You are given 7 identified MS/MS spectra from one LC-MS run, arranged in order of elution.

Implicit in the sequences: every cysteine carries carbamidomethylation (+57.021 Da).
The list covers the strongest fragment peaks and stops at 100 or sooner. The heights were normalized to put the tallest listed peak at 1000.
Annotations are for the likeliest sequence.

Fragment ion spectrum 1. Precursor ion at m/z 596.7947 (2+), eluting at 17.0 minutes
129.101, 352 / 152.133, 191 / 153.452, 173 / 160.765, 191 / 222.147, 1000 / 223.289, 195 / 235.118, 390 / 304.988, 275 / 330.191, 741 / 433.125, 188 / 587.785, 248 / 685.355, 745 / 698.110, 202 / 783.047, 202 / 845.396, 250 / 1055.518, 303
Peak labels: 235.118 = b2, 330.191 = b3-18, 587.785 = precursor-18(2+), 685.355 = y7, 845.396 = y8, 1055.518 = y10
Putative peptide: HPLCPGTSPAR (prob. 0.90)
Intensity explained: 47% | Cleavages seen: 4 of 10 | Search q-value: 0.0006 | Taxon: Mus musculus

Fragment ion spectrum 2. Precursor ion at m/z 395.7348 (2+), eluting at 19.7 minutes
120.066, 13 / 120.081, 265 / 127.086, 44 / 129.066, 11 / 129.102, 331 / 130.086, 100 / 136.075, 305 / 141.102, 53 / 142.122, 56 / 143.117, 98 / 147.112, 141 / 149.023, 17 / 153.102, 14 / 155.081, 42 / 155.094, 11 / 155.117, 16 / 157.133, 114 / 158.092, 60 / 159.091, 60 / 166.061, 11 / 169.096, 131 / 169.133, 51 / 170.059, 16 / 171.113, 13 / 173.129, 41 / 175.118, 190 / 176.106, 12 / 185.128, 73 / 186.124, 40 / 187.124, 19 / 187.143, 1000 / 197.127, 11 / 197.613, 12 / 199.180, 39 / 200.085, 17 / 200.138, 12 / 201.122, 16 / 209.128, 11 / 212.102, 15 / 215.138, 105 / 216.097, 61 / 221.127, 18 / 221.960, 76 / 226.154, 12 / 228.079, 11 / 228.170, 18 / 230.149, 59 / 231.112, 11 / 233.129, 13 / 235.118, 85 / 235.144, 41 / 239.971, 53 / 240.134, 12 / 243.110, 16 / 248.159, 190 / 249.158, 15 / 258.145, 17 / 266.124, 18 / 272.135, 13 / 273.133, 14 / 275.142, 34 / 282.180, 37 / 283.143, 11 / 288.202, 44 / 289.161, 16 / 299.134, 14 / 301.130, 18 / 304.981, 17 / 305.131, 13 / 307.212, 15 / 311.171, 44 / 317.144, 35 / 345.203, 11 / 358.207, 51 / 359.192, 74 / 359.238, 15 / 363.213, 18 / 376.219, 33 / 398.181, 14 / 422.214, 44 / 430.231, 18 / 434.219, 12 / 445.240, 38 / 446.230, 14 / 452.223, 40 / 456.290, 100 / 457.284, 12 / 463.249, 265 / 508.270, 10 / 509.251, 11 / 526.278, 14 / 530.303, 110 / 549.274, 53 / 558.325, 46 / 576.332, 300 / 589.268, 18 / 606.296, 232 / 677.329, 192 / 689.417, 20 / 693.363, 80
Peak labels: 129.102 = y1-18, 130.086 = y1-17, 147.112 = y1, 187.143 = a2, 197.127 = b2-18, 215.138 = b2, 230.149 = y2-18, 248.159 = y2, 299.134 = internal SQT-18, 317.144 = internal SQT, 358.207 = y3-18, 359.192 = y3-17, 376.219 = y3, 430.231 = internal ISQT, 445.240 = y4-18, 463.249 = y4, 558.325 = y5-18, 576.332 = y5, 689.417 = y6
Putative peptide: TLISQTK (prob. 0.99)
Intensity explained: 44% | Cleavages seen: 6 of 6 | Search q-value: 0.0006

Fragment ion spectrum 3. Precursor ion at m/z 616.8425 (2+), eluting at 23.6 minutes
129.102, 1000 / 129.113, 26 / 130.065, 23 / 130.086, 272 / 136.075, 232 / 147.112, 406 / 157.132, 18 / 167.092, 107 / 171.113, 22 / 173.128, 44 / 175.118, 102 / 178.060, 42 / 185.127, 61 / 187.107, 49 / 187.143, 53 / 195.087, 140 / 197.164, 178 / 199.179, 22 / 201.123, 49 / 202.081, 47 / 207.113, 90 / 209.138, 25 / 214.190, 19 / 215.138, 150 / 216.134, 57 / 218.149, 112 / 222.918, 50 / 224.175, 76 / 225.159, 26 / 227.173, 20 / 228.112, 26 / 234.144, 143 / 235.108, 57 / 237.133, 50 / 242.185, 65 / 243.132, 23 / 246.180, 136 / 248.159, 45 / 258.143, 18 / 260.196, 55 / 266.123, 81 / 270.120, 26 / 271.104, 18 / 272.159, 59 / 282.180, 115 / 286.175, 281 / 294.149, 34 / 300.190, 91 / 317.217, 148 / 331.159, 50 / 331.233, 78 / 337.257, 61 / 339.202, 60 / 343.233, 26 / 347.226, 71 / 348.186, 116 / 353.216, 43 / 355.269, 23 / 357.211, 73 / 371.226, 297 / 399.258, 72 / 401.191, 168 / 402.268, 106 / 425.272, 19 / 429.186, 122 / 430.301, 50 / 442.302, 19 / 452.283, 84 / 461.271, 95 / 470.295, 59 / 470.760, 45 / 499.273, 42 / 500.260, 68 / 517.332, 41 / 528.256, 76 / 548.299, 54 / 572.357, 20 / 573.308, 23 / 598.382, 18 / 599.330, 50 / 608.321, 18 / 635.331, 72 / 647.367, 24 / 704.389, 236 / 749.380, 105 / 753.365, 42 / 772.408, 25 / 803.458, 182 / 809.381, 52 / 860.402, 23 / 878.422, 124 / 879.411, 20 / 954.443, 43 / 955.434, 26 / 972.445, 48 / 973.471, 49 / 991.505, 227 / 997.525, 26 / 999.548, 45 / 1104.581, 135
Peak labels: 129.102 = y1-18, 130.086 = y1-17, 147.112 = y1, 214.190 = a2, 216.134 = y2-18, 224.175 = b2-18, 225.159 = b2-17, 234.144 = y2, 242.185 = b2, 331.159 = y3-17, 337.257 = b3-18, 348.186 = y3, 355.269 = b3, 461.271 = y4, 548.299 = y5, 608.321 = precursor-17(2+), 635.331 = y6, 749.380 = y7, 772.408 = b7, 860.402 = y8-18, 878.422 = y8, 991.505 = y9, 999.548 = b9, 1104.581 = y10
Putative peptide: KLLENSSLNSK (prob. 0.99)
Intensity explained: 37% | Cleavages seen: 10 of 10 | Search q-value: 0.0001 | Taxon: Mus musculus

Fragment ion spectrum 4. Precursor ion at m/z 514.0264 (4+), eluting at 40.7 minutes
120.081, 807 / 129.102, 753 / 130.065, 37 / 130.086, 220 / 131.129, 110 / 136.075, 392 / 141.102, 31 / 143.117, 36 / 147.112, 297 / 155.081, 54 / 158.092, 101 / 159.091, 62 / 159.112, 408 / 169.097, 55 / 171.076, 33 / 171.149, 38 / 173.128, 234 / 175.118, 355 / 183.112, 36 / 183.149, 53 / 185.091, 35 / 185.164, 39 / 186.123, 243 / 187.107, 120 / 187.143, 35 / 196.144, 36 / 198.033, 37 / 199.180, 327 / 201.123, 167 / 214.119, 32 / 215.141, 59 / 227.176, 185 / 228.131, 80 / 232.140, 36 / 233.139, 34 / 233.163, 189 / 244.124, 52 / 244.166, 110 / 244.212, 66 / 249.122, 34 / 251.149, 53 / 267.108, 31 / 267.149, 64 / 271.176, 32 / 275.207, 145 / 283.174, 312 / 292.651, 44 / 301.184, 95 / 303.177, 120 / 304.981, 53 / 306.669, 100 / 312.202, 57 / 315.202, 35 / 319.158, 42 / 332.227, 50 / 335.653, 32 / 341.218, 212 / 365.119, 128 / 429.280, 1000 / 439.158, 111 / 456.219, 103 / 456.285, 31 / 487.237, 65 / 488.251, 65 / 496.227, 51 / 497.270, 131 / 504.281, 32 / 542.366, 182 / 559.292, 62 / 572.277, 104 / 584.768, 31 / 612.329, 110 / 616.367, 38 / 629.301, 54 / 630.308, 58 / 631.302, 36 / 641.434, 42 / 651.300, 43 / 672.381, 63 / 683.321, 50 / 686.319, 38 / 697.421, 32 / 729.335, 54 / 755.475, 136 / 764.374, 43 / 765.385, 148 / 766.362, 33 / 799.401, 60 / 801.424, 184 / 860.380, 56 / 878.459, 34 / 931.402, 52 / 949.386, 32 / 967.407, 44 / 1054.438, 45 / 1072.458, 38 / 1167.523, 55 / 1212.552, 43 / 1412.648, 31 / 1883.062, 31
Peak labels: 129.102 = y1-18, 130.086 = y1-17, 147.112 = y1, 173.128 = a2, 183.112 = b2-18, 201.123 = b2, 215.141 = y4(2+), 275.207 = y2, 283.174 = internal PGK, 315.202 = y3-17, 332.227 = y3, 429.280 = y4, 497.270 = b5-18, 542.366 = y5, 641.434 = y6, 755.475 = y7, 1167.523 = b11-18, 1412.648 = b13
Putative peptide: ISVTNEHSESTLNVLPGKK (prob. 0.90)
Intensity explained: 34% | Cleavages seen: 8 of 18 | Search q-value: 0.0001 | Taxon: Mus musculus
Probable co-eluting peptide: RDGWPAMCIHGDK/3 at m/z 514.90, with 319.158 = y3, 456.219 = y4, 683.321 = b6, 729.335 = y6

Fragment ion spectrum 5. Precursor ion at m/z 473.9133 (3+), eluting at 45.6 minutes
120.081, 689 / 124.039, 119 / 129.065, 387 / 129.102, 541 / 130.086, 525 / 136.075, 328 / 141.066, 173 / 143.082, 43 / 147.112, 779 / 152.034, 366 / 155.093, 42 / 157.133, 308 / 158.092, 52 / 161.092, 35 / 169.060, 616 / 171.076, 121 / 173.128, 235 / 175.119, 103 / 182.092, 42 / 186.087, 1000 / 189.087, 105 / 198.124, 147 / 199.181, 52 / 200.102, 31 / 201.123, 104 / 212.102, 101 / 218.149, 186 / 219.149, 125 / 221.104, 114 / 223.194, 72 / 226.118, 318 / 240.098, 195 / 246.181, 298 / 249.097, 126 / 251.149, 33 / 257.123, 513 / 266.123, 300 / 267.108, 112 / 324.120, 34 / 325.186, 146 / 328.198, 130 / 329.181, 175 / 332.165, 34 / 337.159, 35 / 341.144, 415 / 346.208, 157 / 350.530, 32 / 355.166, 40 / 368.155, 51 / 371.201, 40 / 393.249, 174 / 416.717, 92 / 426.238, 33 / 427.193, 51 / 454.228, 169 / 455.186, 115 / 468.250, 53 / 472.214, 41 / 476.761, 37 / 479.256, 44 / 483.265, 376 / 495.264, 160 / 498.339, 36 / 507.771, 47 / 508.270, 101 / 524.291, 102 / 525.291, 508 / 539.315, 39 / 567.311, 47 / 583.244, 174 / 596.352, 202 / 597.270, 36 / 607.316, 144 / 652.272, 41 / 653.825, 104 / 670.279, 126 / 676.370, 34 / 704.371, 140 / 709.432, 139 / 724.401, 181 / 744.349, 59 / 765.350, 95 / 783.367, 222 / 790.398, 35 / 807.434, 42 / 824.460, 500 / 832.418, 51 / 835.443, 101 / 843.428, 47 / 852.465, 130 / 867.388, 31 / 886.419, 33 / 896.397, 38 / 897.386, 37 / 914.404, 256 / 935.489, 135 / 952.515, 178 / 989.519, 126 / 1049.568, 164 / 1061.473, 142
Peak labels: 120.081 = imm. F, 129.102 = y1-18, 130.086 = y1-17, 147.112 = y1, 173.128 = a2, 201.123 = b2, 246.181 = y2, 329.181 = internal QSL, 332.165 = internal SLM, 368.155 = internal TEH, 393.249 = y3, 455.186 = internal STEH, 495.264 = y8(2+), 524.291 = y4, 653.825 = y11(2+), 724.401 = y6, 765.350 = b7-18, 783.367 = b7, 835.443 = y7-17, 852.465 = y7, 989.519 = y8
Putative peptide: ISTEHQSLMFVK (prob. 0.99)
Intensity explained: 30% | Cleavages seen: 10 of 11 | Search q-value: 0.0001 | Taxon: Mus musculus
Probable co-eluting peptide: GQALPQDLLHQAK/3 at m/z 473.60, with 186.087 = b2, 218.149 = y2, 257.123 = b3, 346.208 = y3, 483.265 = y4, 596.352 = y5, 709.432 = y6, 824.460 = y7, 952.515 = y8, 1049.568 = y9

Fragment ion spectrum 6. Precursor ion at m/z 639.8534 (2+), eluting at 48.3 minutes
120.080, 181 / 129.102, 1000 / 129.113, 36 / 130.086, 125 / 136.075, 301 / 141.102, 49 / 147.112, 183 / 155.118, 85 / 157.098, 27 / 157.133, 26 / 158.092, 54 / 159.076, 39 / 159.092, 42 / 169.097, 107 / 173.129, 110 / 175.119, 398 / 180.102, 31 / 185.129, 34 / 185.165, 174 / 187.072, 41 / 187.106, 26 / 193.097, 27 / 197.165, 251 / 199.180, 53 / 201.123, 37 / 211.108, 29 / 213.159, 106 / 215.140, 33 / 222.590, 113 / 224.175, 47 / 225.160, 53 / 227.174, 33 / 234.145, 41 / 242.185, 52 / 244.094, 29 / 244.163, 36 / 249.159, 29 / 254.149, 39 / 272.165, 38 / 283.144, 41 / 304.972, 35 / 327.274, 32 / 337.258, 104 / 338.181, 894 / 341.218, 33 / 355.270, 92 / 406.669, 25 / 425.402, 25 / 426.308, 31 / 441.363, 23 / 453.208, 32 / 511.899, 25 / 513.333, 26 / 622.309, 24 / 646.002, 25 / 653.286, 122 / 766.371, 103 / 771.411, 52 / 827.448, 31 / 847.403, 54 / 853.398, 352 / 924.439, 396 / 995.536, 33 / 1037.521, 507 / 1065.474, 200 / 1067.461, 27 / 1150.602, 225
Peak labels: 129.113 = imm. R, 136.075 = imm. Y, 157.133 = internal LA-28, 158.092 = y1-17, 159.076 = internal AS, 173.129 = internal SI-28, 175.119 = y1, 185.129 = internal LA, 199.180 = internal LL-28, 201.123 = internal SI, 224.175 = b2-18, 225.160 = b2-17, 227.174 = internal LL, 242.185 = b2, 327.274 = a3, 337.258 = b3-18, 338.181 = y2, 355.270 = b3, 426.308 = b4, 453.208 = y3, 513.333 = b5, 653.286 = y5, 766.371 = y6, 853.398 = y7, 924.439 = y8, 1037.521 = y9, 1150.602 = y10
Putative peptide: KLLASIAEDYR (prob. 0.99)
Intensity explained: 55% | Cleavages seen: 9 of 10 | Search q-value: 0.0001 | Taxon: Mus musculus

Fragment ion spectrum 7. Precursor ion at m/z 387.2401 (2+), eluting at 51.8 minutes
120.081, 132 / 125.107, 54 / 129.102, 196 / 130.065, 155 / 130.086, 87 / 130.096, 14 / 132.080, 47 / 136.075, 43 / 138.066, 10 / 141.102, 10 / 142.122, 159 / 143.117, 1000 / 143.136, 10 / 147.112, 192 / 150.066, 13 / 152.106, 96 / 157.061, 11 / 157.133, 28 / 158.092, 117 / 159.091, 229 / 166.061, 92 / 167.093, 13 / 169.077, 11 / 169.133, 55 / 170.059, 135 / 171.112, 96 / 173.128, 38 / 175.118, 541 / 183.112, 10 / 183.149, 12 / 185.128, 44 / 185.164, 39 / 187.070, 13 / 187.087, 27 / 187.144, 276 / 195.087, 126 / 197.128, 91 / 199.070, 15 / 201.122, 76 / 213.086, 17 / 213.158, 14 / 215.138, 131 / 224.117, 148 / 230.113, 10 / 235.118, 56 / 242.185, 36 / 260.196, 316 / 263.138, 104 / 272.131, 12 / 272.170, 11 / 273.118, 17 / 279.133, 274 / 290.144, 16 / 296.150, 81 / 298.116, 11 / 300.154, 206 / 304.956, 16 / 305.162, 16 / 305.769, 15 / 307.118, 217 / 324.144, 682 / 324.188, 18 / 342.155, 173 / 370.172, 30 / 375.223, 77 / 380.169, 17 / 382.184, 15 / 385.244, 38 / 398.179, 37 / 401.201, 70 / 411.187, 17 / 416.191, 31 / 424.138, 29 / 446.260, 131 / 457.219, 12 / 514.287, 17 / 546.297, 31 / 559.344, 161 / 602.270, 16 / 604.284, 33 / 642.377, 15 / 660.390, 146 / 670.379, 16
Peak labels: 129.102 = y1-18, 130.086 = y1-17, 147.112 = y1, 187.144 = a2, 197.128 = b2-18, 215.138 = b2, 242.185 = y2-18, 260.196 = y2, 300.154 = internal LAD, 375.223 = y3, 401.201 = internal TLAD, 446.260 = y4, 514.287 = b5, 559.344 = y5, 642.377 = y6-18, 660.390 = y6
Putative peptide: LTLADLK (prob. 0.99)
Intensity explained: 27% | Cleavages seen: 6 of 6 | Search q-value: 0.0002

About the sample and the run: Derived from Mus musculus. Lysis in urea/thiourea/SDS buffer, DTT reduction, IAM alkylation, trypsin digestion; high-pH reversed-phase fractionation into five fractions; Ultimate 3000 nanoLC with Q Exactive HF data-dependent MS/MS. Enzyme: trypsin. These are HCD spectra acquired on Q Exactive HF.